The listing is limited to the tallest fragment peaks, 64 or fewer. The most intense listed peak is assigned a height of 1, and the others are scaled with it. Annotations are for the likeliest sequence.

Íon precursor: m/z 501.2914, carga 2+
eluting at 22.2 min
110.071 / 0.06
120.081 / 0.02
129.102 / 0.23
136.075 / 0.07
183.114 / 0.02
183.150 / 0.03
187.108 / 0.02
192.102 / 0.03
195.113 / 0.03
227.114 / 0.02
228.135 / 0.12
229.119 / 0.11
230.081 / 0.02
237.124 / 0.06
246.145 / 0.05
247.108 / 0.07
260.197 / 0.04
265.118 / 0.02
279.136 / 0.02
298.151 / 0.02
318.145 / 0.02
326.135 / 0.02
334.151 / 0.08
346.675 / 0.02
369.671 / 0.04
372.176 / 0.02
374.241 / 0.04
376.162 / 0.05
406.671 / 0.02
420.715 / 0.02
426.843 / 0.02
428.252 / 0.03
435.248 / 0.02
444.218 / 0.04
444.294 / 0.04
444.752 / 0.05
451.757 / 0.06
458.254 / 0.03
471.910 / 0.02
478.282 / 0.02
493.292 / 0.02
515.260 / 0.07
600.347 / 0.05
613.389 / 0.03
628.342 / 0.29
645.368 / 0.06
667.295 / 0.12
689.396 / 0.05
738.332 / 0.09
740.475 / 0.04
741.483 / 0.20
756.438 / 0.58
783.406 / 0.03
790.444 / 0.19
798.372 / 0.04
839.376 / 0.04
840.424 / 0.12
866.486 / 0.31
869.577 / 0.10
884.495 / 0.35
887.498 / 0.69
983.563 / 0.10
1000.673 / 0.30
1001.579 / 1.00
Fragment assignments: 227.114 = b2-NH3, 228.135 = y2-H2O, 229.119 = y2-NH3, 246.145 = y2, 298.151 = b3-NH3, 374.241 = y3, 444.218 = b4, 515.260 = b5, 600.347 = a6, 628.342 = b6, 756.438 = b7, 866.486 = b8-H2O, 884.495 = b8, 1001.579 = precursor
What it could be: {"SRAEAIKQV": "99%"}
Modifications: none | Monoisotopic mass: 1000.5665 Da | Precursor mass error: +1.7 ppm | Matched intensity: 46% | Protein match: Nesprin-1 (SYNE1, Q8NF91) | Location: 4068-4076 | Species: Homo sapiens | Measured neutral mass: 1000.568 Da | Residues whose order the peaks leave open: S1-E4

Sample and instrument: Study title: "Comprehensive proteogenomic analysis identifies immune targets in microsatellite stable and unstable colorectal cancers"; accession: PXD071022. Species: Homo sapiens. The analysis was done without digesting the sample with a protease. Instrument: Orbitrap Ascend.